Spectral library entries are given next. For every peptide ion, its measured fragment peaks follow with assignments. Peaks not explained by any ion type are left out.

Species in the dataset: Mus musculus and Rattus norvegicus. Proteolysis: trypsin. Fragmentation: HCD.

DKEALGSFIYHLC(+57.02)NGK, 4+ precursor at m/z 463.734
(110.072,28%) H immonium
(120.082,100%) F immonium
(129.103,32%) y1-H2O
(130.087,10%) y1-NH3
(136.077,31%) Y immonium
(147.113,14%) y1
(201.087,5%) internal EA
(204.136,10%) y2
(207.113,28%) internal SF-CO
(226.120,8%) b2-H2O
(227.101,6%) b2-NH3
(233.167,31%) internal FI-CO
(235.108,11%) internal SF
(244.131,11%) b2
(251.150,8%) internal HL
(261.161,10%) internal FI
(274.121,34%) internal LC(+57.02)
(292.130,5%) internal GSF
(301.131,16%) internal YH
(318.178,14%) y3
(355.163,11%) b3-H2O
(364.682,29%) y6^2+
(373.173,16%) b3
(414.214,15%) internal IYH
(426.202,9%) b4-H2O
(427.190,6%) b4-NH3
(444.212,68%) b4
(446.216,24%) y7^2+
(478.207,36%) y4
(502.753,16%) y8^2+
(576.286,9%) y9^2+
(591.295,39%) y5
(639.311,10%) y11-H2O^2+
(639.806,14%) y11-NH3^2+
(711.327,5%) y6-NH3
(728.354,40%) y6
(874.379,6%) y7-NH3
(891.416,35%) y7
(1004.517,8%) y8
Posterior probability: 99%

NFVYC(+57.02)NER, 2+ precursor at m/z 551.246
(102.056,4%) E immonium
(120.082,11%) F immonium
(136.076,100%) Y immonium
(175.120,8%) y1
(234.125,23%) a2
(262.119,10%) b2
(361.188,5%) b3
(401.180,4%) y3-NH3
(578.235,6%) y4
(741.300,22%) y5
(840.374,18%) y6
Posterior probability: 90%

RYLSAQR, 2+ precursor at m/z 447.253
(101.072,19%) Q immonium
(112.087,16%) R-NH3 immonium
(136.076,14%) Y immonium
(157.109,15%) y1-H2O
(158.093,21%) y1-NH3
(175.120,93%) y1
(286.151,7%) y2-NH3
(303.147,7%) b2-NH3
(320.172,6%) b2
(433.253,7%) b3
(438.740,100%) p-NH3^2+
(461.247,9%) y4
(503.265,9%) b4-NH3
(520.290,15%) b4
(563.334,19%) a5
(574.333,33%) y5
(591.326,26%) b5
(702.355,6%) b6-NH3
(719.385,32%) b6
(737.396,49%) y6
Posterior probability: 99%

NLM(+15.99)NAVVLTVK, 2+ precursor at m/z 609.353
(129.103,53%) y1-H2O
(130.087,33%) y1-NH3
(147.113,53%) y1
(200.140,100%) a2
(228.135,19%) b2
(246.182,16%) y2
(285.155,13%) internal NAV
(333.123,14%) internal M(+15.99)NA
(347.229,23%) y3
(375.171,12%) b3
(460.314,28%) y4
(559.382,32%) y5
(658.452,35%) y6
(729.484,19%) y7
(843.525,40%) y8
(926.568,26%) y9-CH4SO
(990.560,17%) y9
Posterior probability: 99%

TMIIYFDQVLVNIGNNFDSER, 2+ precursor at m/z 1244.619
(120.082,18%) F immonium
(136.076,29%) Y immonium
(175.119,28%) y1
(205.101,21%) a2
(233.096,79%) b2
(346.180,100%) b3
(391.197,38%) y3
(459.264,37%) b4
(653.290,19%) y5
(767.338,17%) y6
(938.397,80%) y8
(1165.524,73%) y10
(1264.603,50%) y11
(1377.677,46%) y12
Posterior probability: 99%

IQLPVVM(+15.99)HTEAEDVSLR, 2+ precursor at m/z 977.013
(175.119,14%) y1
(225.124,11%) b2-NH3
(242.151,100%) b2
(296.198,13%) internal PVV
(310.214,7%) internal LPV
(355.237,17%) b3
(375.237,8%) y3
(409.285,4%) internal LPVV
(443.235,5%) internal PVVM(+15.99)
(474.306,30%) y4
(551.357,7%) b5
(589.336,7%) y5
(718.371,5%) y6
(767.899,19%) y14-CH4SO^2+
(789.419,11%) y7
(791.396,7%) y14-NH3^2+
(799.900,23%) y14^2+
(824.438,5%) y15-CH4SO^2+
(856.433,5%) y15^2+
(918.453,10%) y8
(1019.499,24%) y9
(1156.558,20%) y10
(1157.558,26%) y10 M+1
(1239.594,19%) y11-CH4SO
(1240.605,20%) y11-CH4SO M+1
(1303.589,7%) y11
(1338.669,8%) y12-CH4SO
(1339.669,11%) y12-CH4SO M+1
(1534.799,12%) y14-CH4SO
(1535.795,20%) y14-CH4SO M+1
(1598.793,6%) y14
(1599.786,11%) y14 M+1
Posterior probability: 99%